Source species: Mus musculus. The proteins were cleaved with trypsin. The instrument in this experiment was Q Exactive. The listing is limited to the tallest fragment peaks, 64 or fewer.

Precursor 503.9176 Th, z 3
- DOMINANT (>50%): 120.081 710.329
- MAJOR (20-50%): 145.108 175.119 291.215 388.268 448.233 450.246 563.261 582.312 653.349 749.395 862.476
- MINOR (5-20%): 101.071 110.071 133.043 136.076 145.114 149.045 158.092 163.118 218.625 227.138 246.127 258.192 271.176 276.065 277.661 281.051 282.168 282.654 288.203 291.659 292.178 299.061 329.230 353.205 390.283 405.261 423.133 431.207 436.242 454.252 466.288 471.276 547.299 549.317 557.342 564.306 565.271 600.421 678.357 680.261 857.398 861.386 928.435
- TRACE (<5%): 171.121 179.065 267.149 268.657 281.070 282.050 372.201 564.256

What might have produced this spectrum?
(itraq4)-HATQAFFDC(cam)LR
Assignment confidence: almost certain, 99%

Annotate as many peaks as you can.
immonium Q at 101.071 | immonium H at 110.071 | immonium F at 120.081 | immonium C(cam) at 133.043 | intact tag at 145.108 | y1-NH3 at 158.092 | y1 at 175.119 | b3-H2O^2 at 218.625 | y2-NH3 at 271.176 | int DC(cam) at 276.065 | b1 at 282.168 | b4-H2O^2 at 282.654 | y2 at 288.203 | b4^2 at 291.659 | b2 at 353.205 | int FDC(cam) at 423.133 | y3-NH3 at 431.207 | b3-H2O at 436.242 | y3 at 448.233 | b3 at 454.252 | y4 at 563.261 | b4-H2O at 564.306 | b4 at 582.312 | b5 at 653.349 | y5 at 710.329 | y6 at 857.398 | y7 at 928.435

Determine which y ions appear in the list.
y1, y2, y3, y4, y5, y6 and y7.

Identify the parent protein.
Dehydrogenase/reductase SDR family member 7B (Dhrs7b, Q99J47), residues 210 to 220.